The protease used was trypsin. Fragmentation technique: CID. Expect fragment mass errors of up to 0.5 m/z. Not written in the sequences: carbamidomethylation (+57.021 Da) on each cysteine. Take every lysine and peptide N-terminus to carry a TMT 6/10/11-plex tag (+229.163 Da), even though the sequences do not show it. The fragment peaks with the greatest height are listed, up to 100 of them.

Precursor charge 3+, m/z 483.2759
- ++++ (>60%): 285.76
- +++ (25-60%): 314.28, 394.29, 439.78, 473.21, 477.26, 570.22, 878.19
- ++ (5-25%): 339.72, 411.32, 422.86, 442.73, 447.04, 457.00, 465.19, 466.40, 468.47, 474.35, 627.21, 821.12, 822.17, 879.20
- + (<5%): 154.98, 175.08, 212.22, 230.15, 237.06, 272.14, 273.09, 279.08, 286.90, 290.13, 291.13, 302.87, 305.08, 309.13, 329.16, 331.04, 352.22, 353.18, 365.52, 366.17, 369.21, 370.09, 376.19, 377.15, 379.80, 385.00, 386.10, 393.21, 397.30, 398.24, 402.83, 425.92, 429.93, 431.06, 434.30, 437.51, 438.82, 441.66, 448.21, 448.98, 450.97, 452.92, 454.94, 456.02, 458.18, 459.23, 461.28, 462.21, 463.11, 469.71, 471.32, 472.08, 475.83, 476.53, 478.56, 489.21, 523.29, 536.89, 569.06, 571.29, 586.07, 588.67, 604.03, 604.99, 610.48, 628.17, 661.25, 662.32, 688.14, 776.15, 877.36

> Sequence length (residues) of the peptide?
A total of 9 residues.

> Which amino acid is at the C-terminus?
Lysine, symbol K.

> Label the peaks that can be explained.
376.19	y1 +K
473.21	y2 +P
570.22	y3 +P
285.76	y3 2+
627.21	y4 +G
314.28	y4 2+
394.29	y5 2+ +C
422.86	y6 2+ +G
661.25	b4
331.04	b4 2+
821.12	b5 +C
411.32	b5 2+
878.19	b6 +G
439.78	b6 2+
477.26	p-H2O 3+
377.15	y1 isotope
571.29	y3 isotope
628.17	y4 isotope
662.32	b4 isotope
822.17	b5 isotope
879.20	b6 isotope

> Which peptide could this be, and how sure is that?
VFQGCGPPK (secure)

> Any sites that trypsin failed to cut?
None.

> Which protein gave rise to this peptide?
Glypican-4 (Gpc4, P51655), residues 337 to 345.

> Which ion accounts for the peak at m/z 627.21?
m/z 627.21, ion y4, the last 4 residues (GPPK), charge 1+.